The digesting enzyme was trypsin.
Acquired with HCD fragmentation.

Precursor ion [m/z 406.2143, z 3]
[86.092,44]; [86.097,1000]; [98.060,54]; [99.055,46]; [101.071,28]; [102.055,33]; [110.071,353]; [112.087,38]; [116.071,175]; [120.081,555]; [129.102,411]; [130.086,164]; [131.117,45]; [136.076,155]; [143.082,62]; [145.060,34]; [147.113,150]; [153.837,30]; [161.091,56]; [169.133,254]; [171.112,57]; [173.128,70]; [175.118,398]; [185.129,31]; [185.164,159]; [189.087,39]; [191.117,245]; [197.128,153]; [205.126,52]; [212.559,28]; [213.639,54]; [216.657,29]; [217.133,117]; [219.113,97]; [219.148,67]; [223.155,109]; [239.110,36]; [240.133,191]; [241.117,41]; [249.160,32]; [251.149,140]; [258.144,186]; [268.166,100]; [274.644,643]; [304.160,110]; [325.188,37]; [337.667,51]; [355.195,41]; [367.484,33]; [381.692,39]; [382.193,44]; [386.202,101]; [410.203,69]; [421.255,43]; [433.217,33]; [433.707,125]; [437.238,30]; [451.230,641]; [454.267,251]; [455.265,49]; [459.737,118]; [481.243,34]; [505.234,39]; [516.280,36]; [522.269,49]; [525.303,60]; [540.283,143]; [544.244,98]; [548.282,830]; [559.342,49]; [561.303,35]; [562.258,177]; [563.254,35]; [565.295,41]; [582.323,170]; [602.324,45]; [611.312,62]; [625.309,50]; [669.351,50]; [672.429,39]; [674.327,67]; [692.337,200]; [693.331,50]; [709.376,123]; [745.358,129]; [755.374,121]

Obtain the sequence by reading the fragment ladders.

Precursor neutral mass is 1215.621 Da (m/z 406.2143, charge state 3+).

y ions read from the C-terminal end; the starting point is water plus a proton (19.018):
y1 175.118: +156.100 = R
y2 304.160: +129.042 = E
y3 451.230: +147.070 = F
y4 548.282: +97.052 = P
y6 692.337: +144.055 = a gap that may be G + S (this step gives no order)
Remaining mass between the last y ion and MH+: 524.29 = a stretch of undetermined residues

Beginning at a proton (1.007), read the b ions from the N-terminus:
b2 258.144: +257.137 = a gap that may be E + K, or R + T (this step gives no order)
b3 355.195: +97.051 = P
b4 454.267: +99.072 = V
b5 525.303: +71.036 = A
b6 582.323: +57.020 = G
b7 669.351: +87.028 = S

The steps fix [257.137]PVAGSPFER, where a mass stands for residues that they leave open.

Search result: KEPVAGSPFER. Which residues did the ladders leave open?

257.137 Da is KE, whose residues add up to 257.138.
Calculated mass 1215.625 Da; observed 1215.621 Da.

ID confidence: 99%
Fragment ions: 175.12 is y1 +R; 304.16 is y2 +E; 451.23 is y3 +F; 548.28 is y4 +P; 274.64 is y4^2+; 692.34 is y6 +GS; 382.19 is y7^2+ +A; 258.14 is b2 +KE; 355.20 is b3 +P; 454.27 is b4 +V; 525.30 is b5 +A; 582.32 is b6 +G; 669.35 is b7 +S; 433.22 is y3-H2O; 674.33 is y6-H2O; 337.67 is y6-H2O^2+; 745.36 is y7-H2O; 240.13 is b2-H2O; 241.12 is b2-NH3; 437.24 is b4-NH3; 565.30 is b6-NH3; 145.06 is internal GS; 169.13 is internal PV-CO; 171.11 is internal VA; 197.13 is internal PV; 268.17 is internal PVA; 325.19 is internal PVAG; 102.06 is immonium E; 112.09 is immonium R-NH3; 120.08 is immonium F